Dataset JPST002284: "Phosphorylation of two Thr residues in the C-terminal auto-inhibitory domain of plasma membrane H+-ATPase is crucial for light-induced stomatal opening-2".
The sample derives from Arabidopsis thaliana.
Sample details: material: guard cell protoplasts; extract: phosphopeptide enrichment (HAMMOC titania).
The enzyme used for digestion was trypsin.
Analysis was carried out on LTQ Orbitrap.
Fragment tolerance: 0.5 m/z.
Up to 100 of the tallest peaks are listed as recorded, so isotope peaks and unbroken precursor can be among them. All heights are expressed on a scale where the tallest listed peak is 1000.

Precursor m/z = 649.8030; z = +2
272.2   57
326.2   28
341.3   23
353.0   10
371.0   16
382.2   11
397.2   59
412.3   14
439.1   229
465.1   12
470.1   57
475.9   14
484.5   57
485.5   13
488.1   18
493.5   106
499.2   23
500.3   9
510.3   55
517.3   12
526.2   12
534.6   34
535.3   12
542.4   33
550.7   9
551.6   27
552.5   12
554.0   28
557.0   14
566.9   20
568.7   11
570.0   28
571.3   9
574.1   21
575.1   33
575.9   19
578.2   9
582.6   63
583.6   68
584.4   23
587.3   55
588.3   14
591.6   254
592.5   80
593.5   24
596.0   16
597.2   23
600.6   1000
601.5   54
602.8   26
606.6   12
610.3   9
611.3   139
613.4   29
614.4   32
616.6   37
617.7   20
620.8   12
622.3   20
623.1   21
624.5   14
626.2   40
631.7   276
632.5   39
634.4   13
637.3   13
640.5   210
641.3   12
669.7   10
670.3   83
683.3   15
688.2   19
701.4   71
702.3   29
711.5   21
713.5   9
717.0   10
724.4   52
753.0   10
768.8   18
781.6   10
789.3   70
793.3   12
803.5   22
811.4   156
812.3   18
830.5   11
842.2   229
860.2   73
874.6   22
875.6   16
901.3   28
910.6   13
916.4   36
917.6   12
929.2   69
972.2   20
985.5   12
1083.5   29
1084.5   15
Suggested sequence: [+42.0106]-SASTVSITAS[+79.9663]PR (0.99)
Molecular formula: C50H88N15O23P; Mass error: -0.0 ppm; Share of listed intensity explained: 42%; Backbone bonds with an ion: 6 of 11; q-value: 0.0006; Stretches of unproven order: S1-V5, P11-R12
Labelled peaks: 600.6 is parent-H3PO4²⁺, 439.1 is y_3, 640.5 is parent-H2O²⁺, 811.4 is y_7, 611.3 is y_5, 670.3 is b_7-H2O, 789.3 is b_8, 272.2 is y_2, 510.3 is y_4, 724.4 is y_6, 341.3 is y_3-H3PO4, 812.3 is y_7 iso1